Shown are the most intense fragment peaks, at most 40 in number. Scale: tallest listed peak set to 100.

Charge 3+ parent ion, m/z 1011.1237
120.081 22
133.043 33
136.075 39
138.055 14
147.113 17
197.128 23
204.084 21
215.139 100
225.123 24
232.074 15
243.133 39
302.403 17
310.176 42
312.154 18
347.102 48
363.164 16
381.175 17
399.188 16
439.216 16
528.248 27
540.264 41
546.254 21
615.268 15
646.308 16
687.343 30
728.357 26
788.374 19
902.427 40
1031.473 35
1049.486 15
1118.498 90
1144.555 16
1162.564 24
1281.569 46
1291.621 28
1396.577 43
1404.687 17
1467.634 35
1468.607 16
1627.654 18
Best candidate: ELSSFIDK[Carbamidomethyl]GQELC[Carbamidomethyl]ADYSENTFTEYK - 65%; alternatively ELSSFID[Carbamidomethyl]KGQELC[Carbamidomethyl]ADYSENTFTEYK - 5%
Neutral mass: 3030.349 Da
Explained peaks, taking the likeliest candidate:
- 120.08: imm. F
- 133.04: imm. C(cam)
- 136.08: imm. Y
- 147.11: y1
- 215.14: a2
- 225.12: b2-18
- 232.07: internal-C[Carbamidomethyl]A
- 243.13: b2
- 310.18: y2
- 312.15: b3-18
- 347.10: internal-C[Carbamidomethyl]AD
- 363.16: internal-NTF
- 399.19: b4-18
- 439.22: y3
- 540.26: y4
- 546.25: b5-18
- 646.31: b11^2
- 687.34: y5
- 788.37: y6
- 902.43: y7
- 1031.47: y8
- 1118.50: y9
- 1144.56: b10-18
- 1162.56: b10
- 1281.57: y10
- 1291.62: b11
- 1396.58: y11
- 1404.69: b12
- 1467.63: y12
- 1627.65: y13

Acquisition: The material is from Homo sapiens. Recorded for this sample: material: synovial fluid; clinical group: knee osteoarthritis. Enzymatic digestion was performed using trypsin. Run on Q Exactive HF-X, fragmented with HCD.